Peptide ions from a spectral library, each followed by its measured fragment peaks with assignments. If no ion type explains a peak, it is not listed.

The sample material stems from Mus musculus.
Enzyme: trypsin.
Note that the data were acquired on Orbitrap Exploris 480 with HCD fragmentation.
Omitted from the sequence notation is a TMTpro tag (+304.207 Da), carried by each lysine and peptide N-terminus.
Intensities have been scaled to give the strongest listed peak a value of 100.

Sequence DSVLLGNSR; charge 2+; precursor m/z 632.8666
158.09[8] [y1-NH3]
175.12[27] [y1]
187.11[4] [int. SV]
245.13[8] [y2-NH3]
262.15[10] [y2]
300.19[4] [int. SVL]
305.22[6] [whole tag]
359.17[7] [y3-NH3]
416.19[6] [y4-NH3]
420.24[20] [b1]
433.22[12] [y4]
507.28[9] [b2]
529.27[7] [y5-NH3]
546.30[11] [y5]
578.35[6] [a3]
588.33[4] [b3-H2O]
606.34[35] [b3]
623.86[5] [precursor-H2O++]
624.35[4] [precursor-NH3++]
642.36[5] [y6-NH3]
659.39[11] [y6]
719.43[37] [b4]
758.45[9] [y7]
832.51[8] [b5]
845.49[100] [y8]
889.53[5] [b6]
Conf.: 99%

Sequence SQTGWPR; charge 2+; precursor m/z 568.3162
157.11[7] [y1-H2O]
158.09[17] [y1-NH3]
159.09[65] [imm W]
175.12[30] [y1]
255.15[100] [y2-NH3]
272.17[43] [y2]
305.22[16] [whole tag]
364.25[6] [a1]
392.25[11] [b1]
441.23[11] [y3-NH3]
515.27[13] [y4]
520.31[13] [b2]
559.31[10] [precursor-H2O++]
616.32[12] [y5]
621.35[31] [b3]
660.37[11] [b4-H2O]
678.38[82] [b4]
744.38[7] [y6]
836.46[46] [a5]
864.46[36] [b5]
Conf.: 99%

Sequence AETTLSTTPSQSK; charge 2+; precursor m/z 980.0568
376.25[11] [b1]
451.32[27] [y1]
505.30[28] [b2]
538.35[19] [y2]
606.35[19] [b3]
666.42[11] [y3]
707.39[41] [b4]
802.47[17] [b5-H2O]
820.48[41] [b5]
850.50[100] [y5]
907.51[22] [b6]
951.55[17] [y6]
990.55[21] [b7-H2O]
1008.56[16] [b7]
1052.60[28] [y7]
1091.60[22] [b8-H2O]
1139.63[27] [y8]
Conf.: 99%